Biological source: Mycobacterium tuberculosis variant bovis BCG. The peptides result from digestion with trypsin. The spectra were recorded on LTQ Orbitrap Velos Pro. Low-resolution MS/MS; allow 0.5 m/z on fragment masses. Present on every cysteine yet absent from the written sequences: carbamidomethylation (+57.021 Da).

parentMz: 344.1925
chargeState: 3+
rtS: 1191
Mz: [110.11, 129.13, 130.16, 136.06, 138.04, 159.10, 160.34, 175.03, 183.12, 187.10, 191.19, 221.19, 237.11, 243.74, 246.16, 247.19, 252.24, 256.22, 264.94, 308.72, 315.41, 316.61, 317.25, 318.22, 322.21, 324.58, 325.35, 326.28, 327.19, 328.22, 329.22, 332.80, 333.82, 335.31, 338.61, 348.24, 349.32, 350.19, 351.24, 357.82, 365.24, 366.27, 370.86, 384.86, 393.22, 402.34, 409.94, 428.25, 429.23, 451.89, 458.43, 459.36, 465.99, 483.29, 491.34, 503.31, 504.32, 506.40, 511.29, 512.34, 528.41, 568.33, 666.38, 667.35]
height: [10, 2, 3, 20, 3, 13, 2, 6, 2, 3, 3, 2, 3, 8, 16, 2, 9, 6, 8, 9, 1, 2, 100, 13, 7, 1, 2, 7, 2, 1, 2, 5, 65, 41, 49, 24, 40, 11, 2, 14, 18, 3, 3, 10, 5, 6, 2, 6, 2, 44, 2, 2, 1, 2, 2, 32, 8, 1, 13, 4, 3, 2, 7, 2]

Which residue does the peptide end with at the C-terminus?
Arginine, i.e. R.

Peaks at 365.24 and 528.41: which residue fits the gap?
The residue matching the gap of 163.17 is tyrosine (Y), residue mass 163.06.

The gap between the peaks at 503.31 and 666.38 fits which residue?
They sit 163.07 apart, and that matches tyrosine (Y) (residue mass 163.06).

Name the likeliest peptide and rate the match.
KVHYWAAR 0.99

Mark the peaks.
y1 = 175.03, y2 = 246.16, y3 = 317.25, y4 = 503.31, y4^2 = 252.24, y5 = 666.38, y5^2 = 333.82, y6^2 = 402.34, y7^2 = 451.89, b3 = 365.24, b4 = 528.41, b5^2 = 357.82, b3-17 = 348.24, b4-17 = 511.29, prec-18^3 = 338.61, imm H = 110.11, imm Y = 136.06, imm W = 159.10, b3 M+1 = 366.27, y4 M+1 = 504.32, b4-17 M+1 = 512.34, y5 M+1 = 667.35

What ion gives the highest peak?
Identity of m/z 317.25: y3 - the last 3 residues (AAR), charge 1+.

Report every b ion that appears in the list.
b3, b4 and b5.

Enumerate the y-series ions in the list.
y1, y2, y3, y4, y5, y6 and y7.